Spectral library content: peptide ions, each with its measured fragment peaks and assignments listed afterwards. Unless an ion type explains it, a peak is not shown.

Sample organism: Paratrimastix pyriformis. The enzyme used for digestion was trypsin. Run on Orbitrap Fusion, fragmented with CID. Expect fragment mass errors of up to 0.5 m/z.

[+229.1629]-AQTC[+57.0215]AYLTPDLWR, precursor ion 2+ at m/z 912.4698
301.2 : 154 (b(1));
344.2 : 55 (y(2)-NH3);
429.3 : 201 (b(2));
474.3 : 999 (y(3));
475.3 : 326 (y(3) isotope);
530.3 : 125 (b(3));
662.4 : 68 (a(4));
686.4 : 366 (y(5));
690.4 : 214 (b(4));
691.4 : 98 (b(4) isotope);
733.4 : 68 (a(5));
761.4 : 346 (b(5));
762.4 : 143 (b(5) isotope);
787.4 : 240 (y(6));
896.4 : 79 (a(6));
900.5 : 135 (y(7));
924.5 : 342 (b(6));
1037.6 : 469 (b(7));
1063.6 : 133 (y(8));
1120.7 : 67 (b(8)-H2O);
1121.7 : 77 (b(8)-NH3);
1134.7 : 101 (y(9));
1138.6 : 585 (b(8));
1294.8 : 124 (y(10));
1333.7 : 57 (b(10)-NH3);
1350.8 : 446 (b(10));
1395.8 : 140 (y(11));
1506.9 : 56 (y(12)-NH3);
1523.8 : 64 (y(12))
Estimated confidence: 99%

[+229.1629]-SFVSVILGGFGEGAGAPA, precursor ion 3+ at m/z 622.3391
187.2 : 280 (y(2));
386.1 : 25 (y(5));
431.9 : 152 (b(6)^2+);
443.3 : 24 (y(6));
545.1 : 121 (b(9)^2+);
563.3 : 33 (b(3));
629.4 : 22 (y(8));
647.5 : 132 (b(11)^2+);
712.1 : 90 (b(12)^2+);
749.4 : 75 (b(5));
776.3 : 247 (y(9));
777.4 : 26 (y(9) isotope);
804.6 : 209 (b(15)^2+);
833.3 : 75 (y(10));
840.3 : 999 (b(16)^2+);
862.4 : 88 (b(6));
890.4 : 96 (y(11))
Estimated confidence: 99%

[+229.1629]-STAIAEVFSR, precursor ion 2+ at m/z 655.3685
245.2 : 88 (y(2)-NH3);
317.2 : 81 (b(1));
390.3 : 38 (a(2));
392.2 : 155 (y(3)-NH3);
409.3 : 50 (y(3));
418.2 : 106 (b(2));
461.3 : 31 (a(3));
489.3 : 242 (b(3));
491.3 : 39 (y(4)-NH3);
508.3 : 818 (y(4));
509.4 : 53 (y(4) isotope);
574.3 : 48 (a(4));
602.4 : 349 (b(4));
637.3 : 195 (y(5));
646.3 : 861 (prec-H2O^2+);
673.3 : 206 (b(5));
708.3 : 212 (y(6));
784.3 : 118 (b(6)-H2O);
802.4 : 999 (b(6));
821.5 : 161 (y(7));
892.5 : 160 (y(8));
901.5 : 447 (b(7));
993.6 : 278 (y(9));
1048.6 : 229 (b(8));
1117.6 : 32 (b(9)-H2O);
1135.7 : 109 (b(9))
Estimated confidence: 99%